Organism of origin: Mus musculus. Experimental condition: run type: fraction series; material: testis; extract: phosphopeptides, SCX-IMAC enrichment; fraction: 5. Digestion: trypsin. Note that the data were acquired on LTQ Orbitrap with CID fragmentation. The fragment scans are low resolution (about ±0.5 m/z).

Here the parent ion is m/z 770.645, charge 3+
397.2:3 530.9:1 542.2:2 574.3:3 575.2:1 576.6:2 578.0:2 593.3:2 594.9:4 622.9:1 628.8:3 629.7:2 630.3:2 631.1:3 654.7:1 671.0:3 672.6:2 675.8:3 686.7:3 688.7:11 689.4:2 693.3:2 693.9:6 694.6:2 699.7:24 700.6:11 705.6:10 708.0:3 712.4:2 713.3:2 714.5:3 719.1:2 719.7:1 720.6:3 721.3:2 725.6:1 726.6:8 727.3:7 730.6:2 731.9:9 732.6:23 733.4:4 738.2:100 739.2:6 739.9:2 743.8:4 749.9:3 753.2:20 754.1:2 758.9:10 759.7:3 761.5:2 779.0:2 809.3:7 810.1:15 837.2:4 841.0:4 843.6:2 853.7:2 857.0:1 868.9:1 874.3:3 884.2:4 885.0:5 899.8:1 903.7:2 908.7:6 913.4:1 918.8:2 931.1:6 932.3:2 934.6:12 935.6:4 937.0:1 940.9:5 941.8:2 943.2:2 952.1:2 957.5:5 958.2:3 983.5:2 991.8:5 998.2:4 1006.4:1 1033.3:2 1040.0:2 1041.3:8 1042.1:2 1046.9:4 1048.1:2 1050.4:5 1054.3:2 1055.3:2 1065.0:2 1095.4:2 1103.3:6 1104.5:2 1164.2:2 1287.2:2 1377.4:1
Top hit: NDS(+79.97)S(+79.97)ELEDLSELEDLKDAK (firm, 99%)
Monoisotopic mass: 2308.9237 Da
Share of listed intensity explained: 39%
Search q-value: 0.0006
Stretches of unproven order: S4-L6, E7-D8, L9-E13, D14-D17, A18-K19
Peaks accounted for: y6 at 689.4, y11++ at 631.1, y13++ +ED at 753.2, y16++ +S(+79.97)EL at 957.5, y17++ +S(+79.97) at 1041.3, y18+++ +D at 732.6, b3 +NDS(+79.97) at 397.2, b8 at 1050.4, b17++ at 1046.9, y16-H3PO4++ at 908.7, y18-H2O+++ at 726.6, b7-H3PO4 at 837.2, b17-H3PO4++ at 998.2, prec-H3PO4+++ at 738.2